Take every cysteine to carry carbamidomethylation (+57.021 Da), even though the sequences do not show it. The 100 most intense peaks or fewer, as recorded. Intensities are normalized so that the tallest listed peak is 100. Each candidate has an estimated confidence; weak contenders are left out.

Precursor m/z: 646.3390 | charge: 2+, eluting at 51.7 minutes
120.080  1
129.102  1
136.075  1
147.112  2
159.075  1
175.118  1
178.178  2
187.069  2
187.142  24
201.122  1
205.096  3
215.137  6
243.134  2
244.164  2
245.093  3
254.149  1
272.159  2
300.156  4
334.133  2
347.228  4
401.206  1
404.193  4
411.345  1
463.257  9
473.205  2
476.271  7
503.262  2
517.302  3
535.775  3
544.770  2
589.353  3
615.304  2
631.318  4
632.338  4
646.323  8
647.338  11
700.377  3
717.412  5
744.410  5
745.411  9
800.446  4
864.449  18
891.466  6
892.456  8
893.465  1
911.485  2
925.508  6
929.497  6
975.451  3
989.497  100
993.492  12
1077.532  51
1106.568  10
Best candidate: TIGEFLQVCPK - 99%
Mods: only the fixed ones
Theoretical neutral mass: 1290.6642 Da
Error: -0.6 ppm
Matched intensity: 30%
Cleavages seen: 9 of 10
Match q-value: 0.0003
Taxon: Drosophila melanogaster
Order not fixed by the main ion series: T1-I2
Fragment matches:
* 147.11 = y1
* 244.16 = y2
* 404.19 = y3
* 503.26 = y4
* 631.32 = y5
* 744.41 = y6
* 891.47 = y7
* 1077.53 = y9
* 215.14 = b2
* 272.16 = b3
* 129.10 = y1-18
* 254.15 = b3-18
* 187.14 = a2
* 120.08 = immonium F
Probably mixed in: ADLEM(ox)QIESLK, 2+, precursor 646.82. Ions: b2 187.07, y3 347.23, y4 476.27, y5 589.35, y6 717.41, y7 864.45, y9 1106.57

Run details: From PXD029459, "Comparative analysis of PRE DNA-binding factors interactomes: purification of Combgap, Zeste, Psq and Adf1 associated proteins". organism=Drosophila melanogaster. Digestion enzyme: trypsin. For these measurements the instrument was Orbitrap Fusion Lumos.